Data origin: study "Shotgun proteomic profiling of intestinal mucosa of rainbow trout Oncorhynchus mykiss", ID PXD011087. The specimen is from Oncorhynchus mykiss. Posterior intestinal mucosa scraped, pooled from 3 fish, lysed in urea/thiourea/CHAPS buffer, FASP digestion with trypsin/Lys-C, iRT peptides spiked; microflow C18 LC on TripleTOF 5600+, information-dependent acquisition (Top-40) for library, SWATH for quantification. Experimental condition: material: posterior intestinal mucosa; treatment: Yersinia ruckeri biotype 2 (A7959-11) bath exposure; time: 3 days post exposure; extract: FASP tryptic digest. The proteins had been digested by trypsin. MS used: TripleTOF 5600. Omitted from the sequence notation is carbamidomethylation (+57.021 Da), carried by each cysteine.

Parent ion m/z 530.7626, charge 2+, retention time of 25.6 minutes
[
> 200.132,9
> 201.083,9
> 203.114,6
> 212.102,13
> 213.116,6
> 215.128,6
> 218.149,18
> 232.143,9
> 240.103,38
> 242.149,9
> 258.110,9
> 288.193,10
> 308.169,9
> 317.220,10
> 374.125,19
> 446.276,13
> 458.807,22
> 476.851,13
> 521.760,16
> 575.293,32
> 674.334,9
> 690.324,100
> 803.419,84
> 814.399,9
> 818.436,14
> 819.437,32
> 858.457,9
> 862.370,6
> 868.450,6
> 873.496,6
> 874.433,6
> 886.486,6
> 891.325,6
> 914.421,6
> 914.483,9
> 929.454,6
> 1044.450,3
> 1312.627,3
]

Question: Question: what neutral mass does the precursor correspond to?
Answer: Using (m/z − 1.00728) × 2, the mass is 1059.511 Da.

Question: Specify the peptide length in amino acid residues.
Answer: Number of residues: 9.

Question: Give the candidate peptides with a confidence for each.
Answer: EQIDEEVAK
Reliability: 0.99
Also possible: none close

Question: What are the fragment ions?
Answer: y6 690.324; y7 803.419; y5 575.293; y2 218.149; parent-H2O++ 521.760; y3 317.220; internal QI 242.149; b2 258.110; b8 914.421

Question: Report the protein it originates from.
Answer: histidine--tRNA ligase (A0A8K9Y3R4), residues 29 to 37 (shared; other genes: 1).